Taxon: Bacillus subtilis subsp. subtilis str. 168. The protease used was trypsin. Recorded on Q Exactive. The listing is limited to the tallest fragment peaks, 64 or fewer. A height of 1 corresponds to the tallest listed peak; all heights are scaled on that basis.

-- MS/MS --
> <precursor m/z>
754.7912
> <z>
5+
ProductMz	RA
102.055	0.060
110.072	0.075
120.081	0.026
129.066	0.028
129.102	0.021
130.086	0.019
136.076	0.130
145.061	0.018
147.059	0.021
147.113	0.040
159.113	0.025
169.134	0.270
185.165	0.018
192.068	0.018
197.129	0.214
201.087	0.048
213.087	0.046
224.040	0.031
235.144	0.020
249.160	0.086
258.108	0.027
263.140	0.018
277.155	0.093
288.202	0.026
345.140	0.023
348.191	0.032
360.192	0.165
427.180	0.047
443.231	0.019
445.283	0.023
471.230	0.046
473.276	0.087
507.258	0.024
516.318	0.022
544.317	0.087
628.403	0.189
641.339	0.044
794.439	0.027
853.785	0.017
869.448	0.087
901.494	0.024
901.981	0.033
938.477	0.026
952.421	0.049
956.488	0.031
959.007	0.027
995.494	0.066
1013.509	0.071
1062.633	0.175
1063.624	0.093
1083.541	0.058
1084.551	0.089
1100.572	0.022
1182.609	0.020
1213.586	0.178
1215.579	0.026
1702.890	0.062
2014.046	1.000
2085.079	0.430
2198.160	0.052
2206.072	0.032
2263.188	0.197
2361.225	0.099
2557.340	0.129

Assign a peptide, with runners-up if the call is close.
1. SVFHAVDLSGAEPVYLAPDVDSAMHVPTHVPLGTIK, 99%

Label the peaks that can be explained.
147.11 -> y1; 628.40 -> y6; 1062.63 -> y10; 794.44 -> y15(2+); 1702.89 -> y16; 901.49 -> y17(2+); 959.01 -> y18(2+); 2014.05 -> y19; 2085.08 -> y20; 2198.16 -> y21; 2361.23 -> y22; 2557.34 -> y24; 1100.57 -> y32(3+); 471.23 -> b4; 641.34 -> b6; 869.45 -> b8; 956.49 -> b9; 1013.51 -> b10; 507.26 -> b10(2+); 1084.55 -> b11; 1213.59 -> b12; 129.10 -> y1-18; 130.09 -> y1-17; 938.48 -> b9-18; 995.49 -> b10-18; 159.11 -> a2; 129.07 -> internal-GA; 145.06 -> internal-SG; 169.13 -> internal-PV-28; 197.13 -> internal-PV; 201.09 -> internal-AE; 213.09 -> internal-PD; 235.14 -> internal-VY-28; 249.16 -> internal-YL-28; 258.11 -> internal-GAE; 263.14 -> internal-VY; 277.16 -> internal-YL; 345.14 -> internal-SGAE; 348.19 -> internal-YLA; 360.19 -> internal-PVY; 427.18 -> internal-PDVD; 473.28 -> internal-PVYL; 544.32 -> internal-PVYLA; 102.06 -> immonium E; 110.07 -> immonium H; 120.08 -> immonium F; 136.08 -> immonium Y

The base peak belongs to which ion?
m/z 2014.046 = y19; the last 19 residues (PDVDSAMHVPTHVPLGTIK), charge 1+.

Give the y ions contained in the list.
y1, y6, y10, y15, y16, y17, y18, y19, y20, y21, y22, y24 and y32.